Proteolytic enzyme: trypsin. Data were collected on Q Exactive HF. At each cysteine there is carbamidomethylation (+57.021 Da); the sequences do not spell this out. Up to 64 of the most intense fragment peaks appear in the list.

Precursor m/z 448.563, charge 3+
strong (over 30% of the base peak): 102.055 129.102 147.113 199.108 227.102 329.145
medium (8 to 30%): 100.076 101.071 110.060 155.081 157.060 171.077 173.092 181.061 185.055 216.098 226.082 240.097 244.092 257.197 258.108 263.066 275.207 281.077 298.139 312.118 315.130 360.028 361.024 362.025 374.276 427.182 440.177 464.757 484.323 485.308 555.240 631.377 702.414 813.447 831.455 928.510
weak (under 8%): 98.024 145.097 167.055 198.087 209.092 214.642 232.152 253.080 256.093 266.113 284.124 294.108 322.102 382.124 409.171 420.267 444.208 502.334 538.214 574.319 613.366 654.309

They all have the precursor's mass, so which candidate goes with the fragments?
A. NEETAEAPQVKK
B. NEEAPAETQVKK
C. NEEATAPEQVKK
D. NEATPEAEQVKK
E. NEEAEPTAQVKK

Option D. Matched b and y ions stand at 5 for A, 5 for B, 6 for C, 11 for D and 5 for E.

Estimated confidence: confident
Explained peaks:
147.11  y1
275.21  y2
374.28  y3
502.33  y4
631.38  y5
702.41  y6
831.46  y7
928.51  y8
464.76  y8(2+)
244.09  b2
315.13  b3
129.10  y1-H2O
257.20  y2-H2O
484.32  y4-H2O
485.31  y4-NH3
613.37  y5-H2O
813.45  y7-H2O
226.08  b2-H2O
216.10  a2
298.14  internal PEA
329.15  internal AEQ
427.18  internal PEAE
555.24  internal PEAEQ
654.31  internal PEAEQV
101.07  Q immonium
102.06  E immonium